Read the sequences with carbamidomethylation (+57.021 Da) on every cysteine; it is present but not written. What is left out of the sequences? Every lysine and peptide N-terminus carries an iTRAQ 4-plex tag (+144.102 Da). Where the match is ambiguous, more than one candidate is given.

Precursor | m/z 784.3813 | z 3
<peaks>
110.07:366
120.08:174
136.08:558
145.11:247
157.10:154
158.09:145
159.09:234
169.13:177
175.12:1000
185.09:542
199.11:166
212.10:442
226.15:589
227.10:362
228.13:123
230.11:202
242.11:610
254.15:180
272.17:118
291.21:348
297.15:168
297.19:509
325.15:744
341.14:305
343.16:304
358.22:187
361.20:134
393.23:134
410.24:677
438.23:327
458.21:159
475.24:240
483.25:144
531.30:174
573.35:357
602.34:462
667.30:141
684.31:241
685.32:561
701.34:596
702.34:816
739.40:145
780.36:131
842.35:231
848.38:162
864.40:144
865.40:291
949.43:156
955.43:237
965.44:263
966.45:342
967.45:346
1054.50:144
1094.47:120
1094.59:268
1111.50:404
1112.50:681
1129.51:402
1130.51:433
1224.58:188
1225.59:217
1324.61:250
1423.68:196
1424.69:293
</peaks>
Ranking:
  VTWAHPEFGQVLASCSFDR (strong, 90%)
PTMs: only the fixed ones
Theoretical neutral mass: 2350.1286 Da
Precursor mass error: -2.8 ppm
Intensity explained: 19%
Bond coverage: 8 of 18
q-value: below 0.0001
Organism: Mus musculus
Fragment matches: y1 = 175.12 | b4 = 602.34 | imm(H) = 110.07 | whole tag = 145.11 | y8 = 955.43 | imm(W) = 159.09 | y7 = 842.35 | imm(F) = 120.08 | b3 = 531.30 | y1-NH3 = 158.09 | b5 = 739.40 | y9 = 1054.50 | b7 2+ = 483.25 | b5-H2O 2+ = 361.20

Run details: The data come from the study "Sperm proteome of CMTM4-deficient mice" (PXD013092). organism=Mus musculus. Digestion: trypsin. The instrument used was Q Exactive.